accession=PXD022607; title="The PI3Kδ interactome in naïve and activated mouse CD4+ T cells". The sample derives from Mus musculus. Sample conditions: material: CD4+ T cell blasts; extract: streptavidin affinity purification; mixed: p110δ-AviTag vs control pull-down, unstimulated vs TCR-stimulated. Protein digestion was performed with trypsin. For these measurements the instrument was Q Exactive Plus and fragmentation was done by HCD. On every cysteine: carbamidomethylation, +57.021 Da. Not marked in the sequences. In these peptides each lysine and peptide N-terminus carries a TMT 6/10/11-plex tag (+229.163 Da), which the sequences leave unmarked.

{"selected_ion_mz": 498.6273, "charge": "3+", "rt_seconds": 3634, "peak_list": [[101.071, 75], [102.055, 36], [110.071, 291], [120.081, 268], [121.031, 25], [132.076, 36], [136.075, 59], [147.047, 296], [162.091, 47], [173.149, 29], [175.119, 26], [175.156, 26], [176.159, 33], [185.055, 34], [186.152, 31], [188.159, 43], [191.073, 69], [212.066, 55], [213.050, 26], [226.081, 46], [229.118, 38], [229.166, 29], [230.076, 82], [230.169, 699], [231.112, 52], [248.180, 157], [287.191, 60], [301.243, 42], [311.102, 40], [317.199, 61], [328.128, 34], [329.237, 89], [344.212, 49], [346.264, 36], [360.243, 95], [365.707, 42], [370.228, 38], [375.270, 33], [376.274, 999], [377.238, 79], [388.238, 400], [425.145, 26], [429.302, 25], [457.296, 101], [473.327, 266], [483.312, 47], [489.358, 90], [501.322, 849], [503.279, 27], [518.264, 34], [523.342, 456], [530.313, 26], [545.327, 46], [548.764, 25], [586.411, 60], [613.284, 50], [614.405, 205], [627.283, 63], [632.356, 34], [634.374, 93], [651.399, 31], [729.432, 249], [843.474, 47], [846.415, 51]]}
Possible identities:
1. GTLIDNQFK, probability 99%
Mods: only the fixed ones; Mass error: -3.6 ppm; Matched intensity: 67%; From protein: STING ER exit protein (Steep1, Q8VDP2); Location: 214-222; Measured neutral mass: 1492.860 Da
Assignments: Imm-Q = 101.071, Imm-F = 120.081, internal-ID = 229.118, internal-DN = 230.076, tag ion = 230.169, b1 = 287.191, a2 = 360.243, b2-H2O = 370.228, y1 = 376.274, b2 = 388.238, a3 = 473.327, b3-H2O = 483.312, b3 = 501.322, y2 = 523.342, a4 = 586.411, b4 = 614.405, y3-NH3 = 634.374, y3 = 651.399, b5 = 729.432, b6 = 843.474